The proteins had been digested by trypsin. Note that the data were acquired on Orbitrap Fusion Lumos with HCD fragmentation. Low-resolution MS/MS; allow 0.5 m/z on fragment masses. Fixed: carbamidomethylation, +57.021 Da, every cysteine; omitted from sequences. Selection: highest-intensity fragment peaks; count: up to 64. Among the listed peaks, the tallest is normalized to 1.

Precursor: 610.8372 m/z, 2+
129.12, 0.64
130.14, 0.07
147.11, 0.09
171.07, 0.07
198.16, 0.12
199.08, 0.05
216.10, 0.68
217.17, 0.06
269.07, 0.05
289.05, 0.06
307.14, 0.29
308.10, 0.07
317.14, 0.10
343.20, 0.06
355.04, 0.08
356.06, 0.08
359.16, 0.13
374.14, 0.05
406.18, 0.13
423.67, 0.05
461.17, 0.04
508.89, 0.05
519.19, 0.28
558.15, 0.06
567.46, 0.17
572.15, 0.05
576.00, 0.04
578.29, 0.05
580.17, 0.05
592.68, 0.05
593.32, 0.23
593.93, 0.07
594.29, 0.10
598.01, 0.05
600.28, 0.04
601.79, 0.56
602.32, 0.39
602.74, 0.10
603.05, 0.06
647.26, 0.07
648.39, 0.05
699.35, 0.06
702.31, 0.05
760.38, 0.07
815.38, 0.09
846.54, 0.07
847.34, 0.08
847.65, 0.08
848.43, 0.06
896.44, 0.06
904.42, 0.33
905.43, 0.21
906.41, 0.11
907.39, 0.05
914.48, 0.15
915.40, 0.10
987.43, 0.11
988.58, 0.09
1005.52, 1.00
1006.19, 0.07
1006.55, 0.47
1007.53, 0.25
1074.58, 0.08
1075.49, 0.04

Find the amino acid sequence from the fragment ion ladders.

Neutral precursor mass: 1219.660 Da, from m/z 610.8372 at charge 2+.

Start at 19.018 (water plus a proton) and follow the y series from the C-terminus:
y1 147.11: +128.09 = K/Q
y2 307.14: +160.03 = C(+57.02)
y3 406.18: +99.04 = V
y4 519.19: +113.01 = L/I
y5 647.26: +128.07 = K/Q
y6 760.38: +113.12 = L/I
y7 847.34: +86.96 = S
y8 904.42: +57.08 = G
y9 1005.52: +101.10 = T
Step from the last y ion to MH+: 215.15 = a gap consistent with K/Q + S, or N + T

b ions in order from the N-terminus, measured from a proton (1.007):
b2 216.10: +215.09 = a gap consistent with K/Q + S, or N + T
b3 317.14: +101.04 = T
b4 374.14: +57.00 = G
b5 461.17: +87.03 = S
b7 702.31: +241.14 = a gap consistent with K/Q + L/I
b8 815.38: +113.07 = L/I
b9 914.48: +99.10 = V
b10 1074.58: +160.10 = C(+57.02)
Subtract the last b ion from the whole peptide (MH+, less water): 128.08 = K/Q

From these steps alone: [215.09 Da]TGSL(K/Q)LVC(K/Q). L is written for L/I.

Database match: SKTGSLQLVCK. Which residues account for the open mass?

SK weighs 215.127, for the gap of 215.09.
Its calculated mass is 1219.659 Da, and the precursor gives 1219.660.

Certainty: secure
What each peak is: 129.12: y_1-H2O | 147.11: y_1 | 198.16: b_2-H2O | 216.10: b_2 | 307.14: y_2 | 317.14: b_3 | 374.14: b_4 | 406.18: y_3 | 461.17: b_5 | 519.19: y_4 | 567.46: y_10^2+ | 601.79: prec-H2O^2+ | 647.26: y_5 | 702.31: b_7 | 760.38: y_6 | 815.38: b_8 | 847.34: y_7 | 896.44: b_9-H2O | 904.42: y_8 | 905.43: y_8 isotope | 914.48: b_9 | 915.40: b_9 isotope | 987.43: y_9-H2O | 1005.52: y_9 | 1074.58: b_10 | 1075.49: b_10 isotope